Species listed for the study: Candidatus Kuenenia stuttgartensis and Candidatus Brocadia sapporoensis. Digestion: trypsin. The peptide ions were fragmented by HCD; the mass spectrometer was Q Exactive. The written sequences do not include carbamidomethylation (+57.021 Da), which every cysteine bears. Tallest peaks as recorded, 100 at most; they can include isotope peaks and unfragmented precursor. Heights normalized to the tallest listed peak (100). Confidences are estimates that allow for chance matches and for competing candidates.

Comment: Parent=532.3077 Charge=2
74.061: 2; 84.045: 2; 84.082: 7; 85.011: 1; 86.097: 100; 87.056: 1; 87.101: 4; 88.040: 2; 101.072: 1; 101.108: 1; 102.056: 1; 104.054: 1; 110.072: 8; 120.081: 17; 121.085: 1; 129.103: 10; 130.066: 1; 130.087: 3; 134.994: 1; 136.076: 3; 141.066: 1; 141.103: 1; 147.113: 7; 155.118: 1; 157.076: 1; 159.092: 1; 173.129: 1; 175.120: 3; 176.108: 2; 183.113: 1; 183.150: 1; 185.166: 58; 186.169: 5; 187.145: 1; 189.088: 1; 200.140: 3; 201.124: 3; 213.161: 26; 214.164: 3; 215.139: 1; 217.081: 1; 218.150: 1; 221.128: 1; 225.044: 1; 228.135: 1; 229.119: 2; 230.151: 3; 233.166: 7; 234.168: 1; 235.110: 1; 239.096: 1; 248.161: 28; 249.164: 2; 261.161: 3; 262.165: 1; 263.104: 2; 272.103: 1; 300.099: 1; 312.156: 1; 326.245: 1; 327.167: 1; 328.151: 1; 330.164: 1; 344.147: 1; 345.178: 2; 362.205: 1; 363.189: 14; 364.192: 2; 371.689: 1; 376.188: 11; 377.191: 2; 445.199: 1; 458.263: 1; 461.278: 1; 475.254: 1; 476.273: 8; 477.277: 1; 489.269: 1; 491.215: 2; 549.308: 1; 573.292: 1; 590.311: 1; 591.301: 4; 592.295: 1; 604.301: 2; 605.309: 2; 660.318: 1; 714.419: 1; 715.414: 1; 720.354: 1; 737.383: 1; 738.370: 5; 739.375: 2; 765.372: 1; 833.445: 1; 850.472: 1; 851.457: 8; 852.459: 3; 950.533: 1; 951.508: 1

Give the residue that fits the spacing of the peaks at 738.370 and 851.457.
Gap 113.087: leucine or isoleucine (L/I), residue mass 113.084.

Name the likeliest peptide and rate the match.
IVLFDLN(deam)TK (prob. 99%)

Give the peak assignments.
74.061 imm(T), 84.082 imm(K-NH3), 86.097 imm(L/I), 87.101 imm(L/I) isotope, 88.040 imm(D), 101.108 imm(K), 120.081 imm(F), 121.085 imm(F) isotope, 129.103 y1-H2O, 130.087 y1-NH3, 147.113 y1, 185.166 a2, 186.169 a2 isotope, 189.088 internal N(deam)T-CO, 201.124 internal DL-CO, 213.161 b2, 214.164 b2 isotope, 217.081 internal N(deam)T, 229.119 internal DL, 230.151 y2-H2O, 233.166 internal LF-CO, 234.168 internal LF-CO isotope, 235.110 internal FD-CO, 248.161 y2, 249.164 y2 isotope, 261.161 internal LF, 262.165 internal LF isotope, 263.104 internal FD, 326.245 b3, 344.147 internal DLN(deam), 345.178 y3-H2O, 363.189 y3, 364.192 y3 isotope, 376.188 internal LFD, 377.191 internal LFD isotope, 458.263 y4-H2O, 475.254 internal VLFD, 476.273 y4, 477.277 y4 isotope, 489.269 internal LFDL, 491.215 internal FDLN(deam), 573.292 y5-H2O, 591.301 y5, 720.354 y6-H2O, 738.370 y6, 739.375 y6 isotope, 833.445 y7-H2O, 851.457 y7, 852.459 y7 isotope

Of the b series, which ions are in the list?
b2 and b3.

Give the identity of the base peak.
Ion imm(L/I) is the peak at m/z 86.097: the immonium ion of leucine or isoleucine.